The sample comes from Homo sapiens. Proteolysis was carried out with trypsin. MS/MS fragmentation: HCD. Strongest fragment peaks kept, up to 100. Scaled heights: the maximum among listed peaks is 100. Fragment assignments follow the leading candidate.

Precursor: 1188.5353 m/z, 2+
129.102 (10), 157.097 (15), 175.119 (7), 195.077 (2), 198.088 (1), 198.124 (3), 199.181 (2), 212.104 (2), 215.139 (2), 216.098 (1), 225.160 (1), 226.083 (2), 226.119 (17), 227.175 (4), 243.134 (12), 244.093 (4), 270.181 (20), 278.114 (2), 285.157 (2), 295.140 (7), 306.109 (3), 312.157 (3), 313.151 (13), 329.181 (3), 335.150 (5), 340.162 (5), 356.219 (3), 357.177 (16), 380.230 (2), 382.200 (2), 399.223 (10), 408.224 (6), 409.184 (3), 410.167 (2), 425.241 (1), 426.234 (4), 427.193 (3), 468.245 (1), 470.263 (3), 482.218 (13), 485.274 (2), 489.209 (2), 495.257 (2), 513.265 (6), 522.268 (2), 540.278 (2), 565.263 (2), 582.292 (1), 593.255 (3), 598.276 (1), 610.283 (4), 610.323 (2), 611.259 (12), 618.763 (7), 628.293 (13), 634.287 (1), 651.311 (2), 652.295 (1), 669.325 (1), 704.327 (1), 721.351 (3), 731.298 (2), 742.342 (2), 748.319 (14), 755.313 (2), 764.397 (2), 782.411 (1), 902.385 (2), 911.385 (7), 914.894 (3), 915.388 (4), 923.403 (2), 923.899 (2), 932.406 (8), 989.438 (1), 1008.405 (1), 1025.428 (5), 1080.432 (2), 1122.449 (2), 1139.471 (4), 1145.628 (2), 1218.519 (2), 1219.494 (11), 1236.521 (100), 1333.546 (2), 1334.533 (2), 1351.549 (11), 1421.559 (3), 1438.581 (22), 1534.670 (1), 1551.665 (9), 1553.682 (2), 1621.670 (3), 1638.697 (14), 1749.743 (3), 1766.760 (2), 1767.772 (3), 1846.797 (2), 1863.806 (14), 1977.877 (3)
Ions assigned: 1236.52 = y9; 1438.58 = y11; 270.18 = b2; 226.12 = int. PQ; 357.18 = int. LEN; 157.10 = b1; 1863.81 = y15; 748.32 = y5; 1638.70 = y13; 628.29 = int. PQSLSD; 482.22 = y3; 313.15 = int. PQS; 611.26 = y4; 243.13 = int. LE; 1351.55 = y10; 1219.49 = y9-NH3; 399.22 = b3; 129.10 = a1; 1551.67 = y12; 932.41 = y15++; 911.39 = y6; 175.12 = y1; 295.14 = int. PQS-H2O; 618.76 = y9++; 513.27 = b4; 335.15 = y2; 340.16 = int. NPQ; 1025.43 = y7; 244.09 = int. EN; 426.23 = int. PQSL; 1139.47 = y8; 427.19 = int. NPQS; 721.35 = b6-NH3; 1421.56 = y11-NH3; 329.18 = int. QSL; 1621.67 = y13-NH3; 1767.77 = y14 isotope; 1749.74 = y14-NH3; 198.12 = int. PQ-CO; 593.26 = y4-H2O; 923.90 = y15-NH3++; 1122.45 = y8-NH3; 1218.52 = y9-H2O; 1766.76 = y14; 495.26 = b4-H2O; 755.31 = int. PNNYHE; 215.14 = int. LE-CO; 731.30 = y5-NH3; 1334.53 = y10-NH3; 923.40 = y15-H2O++; 226.08 = int. EN-H2O; 212.10 = int. NP; 489.21 = int. PNNY; 1333.55 = y10-H2O; 485.27 = a4; 610.32 = b5; 278.11 = int. NY; 1846.80 = y15-NH3; 216.10 = int. QS; 198.09 = int. QS-H2O; 1008.41 = y7-NH3; 989.44 = y16++
Sequence: [Carbamyl]-ILENPQSLSDPNNYHEFC[Carbamidomethyl]R - near certain
Calculated mass: 2375.0601 Da | Precursor error: -1.7 ppm | Share of listed intensity explained: 85% | Protein match: Exportin-7 (XPO7, Q9UIA9) | Location: 314-332 | Species: Homo sapiens | Order not shown by the fragments: none